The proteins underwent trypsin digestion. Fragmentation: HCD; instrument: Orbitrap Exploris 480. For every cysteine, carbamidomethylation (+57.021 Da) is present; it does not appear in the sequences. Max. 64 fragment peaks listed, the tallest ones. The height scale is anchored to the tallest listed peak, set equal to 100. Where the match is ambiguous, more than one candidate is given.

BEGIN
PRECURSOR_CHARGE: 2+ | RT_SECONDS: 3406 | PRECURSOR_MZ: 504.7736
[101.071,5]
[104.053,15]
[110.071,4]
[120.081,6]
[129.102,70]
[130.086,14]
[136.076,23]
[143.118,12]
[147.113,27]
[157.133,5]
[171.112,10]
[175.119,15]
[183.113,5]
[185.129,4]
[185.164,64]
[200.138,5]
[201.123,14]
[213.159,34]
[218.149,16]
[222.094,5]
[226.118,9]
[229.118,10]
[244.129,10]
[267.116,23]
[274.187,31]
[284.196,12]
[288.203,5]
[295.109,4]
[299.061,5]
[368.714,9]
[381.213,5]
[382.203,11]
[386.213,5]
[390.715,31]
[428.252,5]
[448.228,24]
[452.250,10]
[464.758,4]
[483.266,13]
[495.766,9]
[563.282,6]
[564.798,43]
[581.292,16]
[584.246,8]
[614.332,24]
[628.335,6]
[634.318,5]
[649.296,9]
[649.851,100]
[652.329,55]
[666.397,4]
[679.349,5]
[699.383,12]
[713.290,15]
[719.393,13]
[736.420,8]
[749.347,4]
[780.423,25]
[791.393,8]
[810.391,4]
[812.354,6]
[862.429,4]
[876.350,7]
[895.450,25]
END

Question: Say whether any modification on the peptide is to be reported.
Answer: None.

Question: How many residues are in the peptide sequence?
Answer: It contains 9 residues.

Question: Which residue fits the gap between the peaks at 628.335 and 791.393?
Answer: The residue mass of tyrosine (Y) is 163.063, which matches the gap of 163.058.

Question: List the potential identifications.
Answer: LDKAEAYAK (confidence 0.99)

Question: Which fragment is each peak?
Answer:
147.113 → y1
218.149 → y2
381.213 → y3
452.250 → y4
581.292 → y5
652.329 → y6
780.423 → y7
390.715 → y7++
895.450 → y8
448.228 → y8++
229.118 → b2
428.252 → b4
628.335 → b6
791.393 → b7
862.429 → b8
129.102 → y1-H2O
130.086 → y1-NH3
200.138 → y2-H2O
563.282 → y5-H2O
634.318 → y6-H2O
382.203 → y7-NH3++
201.123 → a2
495.766 → p-H2O++
136.076 → imm Y

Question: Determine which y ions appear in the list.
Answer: y1, y2, y3, y4, y5, y6, y7 and y8.

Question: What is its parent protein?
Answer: DUF1993 domain-containing protein (RL4656, Q1MAA0, Rhizobium johnstonii), residues 24 to 32 (not unique: other genes encoding it, 15).

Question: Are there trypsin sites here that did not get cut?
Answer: 1 found, after K3.